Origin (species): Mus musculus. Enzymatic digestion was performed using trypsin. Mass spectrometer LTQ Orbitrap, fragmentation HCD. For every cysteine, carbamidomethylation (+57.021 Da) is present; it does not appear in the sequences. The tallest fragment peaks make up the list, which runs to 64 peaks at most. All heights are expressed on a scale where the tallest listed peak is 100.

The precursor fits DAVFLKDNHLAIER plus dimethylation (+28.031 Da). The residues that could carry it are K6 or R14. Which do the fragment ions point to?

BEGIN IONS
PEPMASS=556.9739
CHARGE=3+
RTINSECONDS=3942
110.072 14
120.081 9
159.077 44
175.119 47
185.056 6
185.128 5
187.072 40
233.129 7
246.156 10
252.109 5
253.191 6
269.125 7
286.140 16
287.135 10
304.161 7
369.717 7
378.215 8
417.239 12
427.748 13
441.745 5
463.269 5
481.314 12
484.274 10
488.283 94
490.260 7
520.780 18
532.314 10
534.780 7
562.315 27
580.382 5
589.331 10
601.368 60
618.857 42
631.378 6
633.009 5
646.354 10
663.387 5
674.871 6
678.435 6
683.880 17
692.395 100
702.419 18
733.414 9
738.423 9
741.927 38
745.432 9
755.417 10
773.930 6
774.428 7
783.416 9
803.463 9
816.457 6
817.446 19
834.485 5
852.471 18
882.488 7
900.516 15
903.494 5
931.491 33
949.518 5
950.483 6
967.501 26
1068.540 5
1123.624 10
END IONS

Site = K6; peptide = DAVFLK[+28.0313]DNHLAIER. y1 at 175.119, y4 at 488.283 and y5 at 601.368 can be matched with the modification on K6, but not with it on R14.

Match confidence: good
Fragment assignments:
* 692.395 = y11++
* 488.283 = y4
* 601.368 = y5
* 175.119 = y1
* 159.077 = a2
* 618.857 = y10++
* 187.072 = b2
* 741.927 = y12++
* 931.491 = b8
* 562.315 = y9++
* 967.501 = y8
* 817.446 = b7
* 852.471 = y7
* 702.419 = b6
* 683.880 = y11-NH3++
* 286.140 = b3
* 110.072 = imm(H)
* 532.314 = int FLK[+28.0313]D
* 1123.624 = y9
* 287.135 = y2-NH3
* 738.423 = y6
* 120.081 = imm(F)
* 733.414 = y12-NH3++
* 304.161 = y2
* 534.780 = b9++
* 369.717 = y6++
* 674.871 = b12-NH3++
* 903.494 = a8
* 185.128 = int LA
* 252.109 = int NH
* 1068.540 = b9